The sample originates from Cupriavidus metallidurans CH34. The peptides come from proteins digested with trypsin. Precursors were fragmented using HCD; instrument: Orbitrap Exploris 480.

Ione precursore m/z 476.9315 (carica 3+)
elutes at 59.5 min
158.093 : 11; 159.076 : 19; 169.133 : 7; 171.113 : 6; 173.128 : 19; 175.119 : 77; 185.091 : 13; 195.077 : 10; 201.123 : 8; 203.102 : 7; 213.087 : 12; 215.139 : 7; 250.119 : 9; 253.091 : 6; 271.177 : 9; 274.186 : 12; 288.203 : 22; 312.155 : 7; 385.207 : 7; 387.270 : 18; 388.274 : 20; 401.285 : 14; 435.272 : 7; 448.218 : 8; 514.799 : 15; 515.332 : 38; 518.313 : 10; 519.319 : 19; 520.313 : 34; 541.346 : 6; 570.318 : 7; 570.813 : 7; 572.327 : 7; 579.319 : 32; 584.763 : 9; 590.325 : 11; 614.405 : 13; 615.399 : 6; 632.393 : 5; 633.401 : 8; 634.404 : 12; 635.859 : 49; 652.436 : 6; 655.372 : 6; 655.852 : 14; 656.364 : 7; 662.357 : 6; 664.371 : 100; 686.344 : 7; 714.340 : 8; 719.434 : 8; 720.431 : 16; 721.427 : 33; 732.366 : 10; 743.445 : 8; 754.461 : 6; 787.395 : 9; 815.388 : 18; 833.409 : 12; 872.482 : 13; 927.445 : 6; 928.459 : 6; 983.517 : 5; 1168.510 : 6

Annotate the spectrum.
y1 +R (175.119) | y2 +L (288.203) | y3 +I (401.285) | y4 +N (515.332) | y5 +V (614.405) | y6 +E (743.445) | y7 +E (872.482) | y8 2+ +R (514.799) | y9 2+ +E (579.319) | y10 2+ +L (635.859) | y11 2+ +G (664.371) | b2 +TG (159.076) | b6 (686.344) | b7 +E (815.388) | y1-NH3 (158.093) | y2-NH3 (271.177) | y9-H2O 2+ (570.318) | y9-NH3 2+ (570.813) | y11-H2O 2+ (655.372) | y11-NH3 2+ (655.852) | a7 (787.395) | GL internal (171.113)

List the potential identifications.
1) TGLEREEVNILR - 99%

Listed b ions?
b2, b6 and b7.